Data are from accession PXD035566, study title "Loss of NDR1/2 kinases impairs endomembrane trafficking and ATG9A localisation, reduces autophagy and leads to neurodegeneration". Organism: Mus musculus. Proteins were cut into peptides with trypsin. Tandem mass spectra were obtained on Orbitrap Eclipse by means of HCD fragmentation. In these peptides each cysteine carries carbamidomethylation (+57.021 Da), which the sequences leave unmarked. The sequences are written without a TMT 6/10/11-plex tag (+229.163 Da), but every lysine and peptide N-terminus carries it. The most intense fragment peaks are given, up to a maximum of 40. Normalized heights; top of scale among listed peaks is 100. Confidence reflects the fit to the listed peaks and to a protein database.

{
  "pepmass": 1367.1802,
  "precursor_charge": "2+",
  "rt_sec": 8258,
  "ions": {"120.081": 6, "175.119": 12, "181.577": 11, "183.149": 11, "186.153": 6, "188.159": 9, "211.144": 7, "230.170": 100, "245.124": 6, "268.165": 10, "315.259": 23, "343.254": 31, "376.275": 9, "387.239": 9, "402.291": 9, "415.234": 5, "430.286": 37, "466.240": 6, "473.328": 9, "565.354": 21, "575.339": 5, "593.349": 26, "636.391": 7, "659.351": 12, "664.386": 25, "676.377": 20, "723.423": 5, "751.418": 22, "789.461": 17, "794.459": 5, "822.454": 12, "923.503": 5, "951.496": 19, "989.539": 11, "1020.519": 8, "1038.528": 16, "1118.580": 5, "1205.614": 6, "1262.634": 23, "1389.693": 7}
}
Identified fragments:
| m/z | ion |
|---|---|
| 175.119 | y_1 |
| 466.240 | y_4 |
| 676.377 | y_6 |
| 789.461 | y_7 |
| 989.539 | y_9 |
| 1118.580 | y_10 |
| 1205.614 | y_11 |
| 343.254 | b_1 |
| 430.286 | b_2 |
| 593.349 | b_3 |
| 664.386 | b_4 |
| 751.418 | b_5 |
| 822.454 | b_6 |
| 951.496 | b_7 |
| 1038.528 | b_8 |
| 245.124 | y_2-NH3 |
| 659.351 | y_6-NH3 |
| 1389.693 | y_13-CH4SO |
| 575.339 | b_3-H2O |
| 1020.519 | b_8-H2O |
| 1262.634 | b_10-H2O |
| 315.259 | a_1 |
| 402.291 | a_2 |
| 565.354 | a_3 |
| 636.391 | a_4 |
| 723.423 | a_5 |
| 794.459 | a_6 |
| 923.503 | a_7 |
| 183.149 | int. LP-CO |
| 211.144 | int. LP |
| 268.165 | int. PLG |
| 415.234 | int. PLGF |
| 120.081 | F immonium |
| 230.170 | cleaved tag |
Sequence: LSYASAESLETM(ox)SEAELPLGFSR 99%
Calculated monoisotopic mass: 2732.3418 Da
Matched intensity: 91%
Backbone bonds with an ion: 15 of 22
From protein: SRC kinase signaling inhibitor 1 (Srcin1, Q9QWI6)
Species: Mus musculus
Measured neutral mass: 2732.346 Da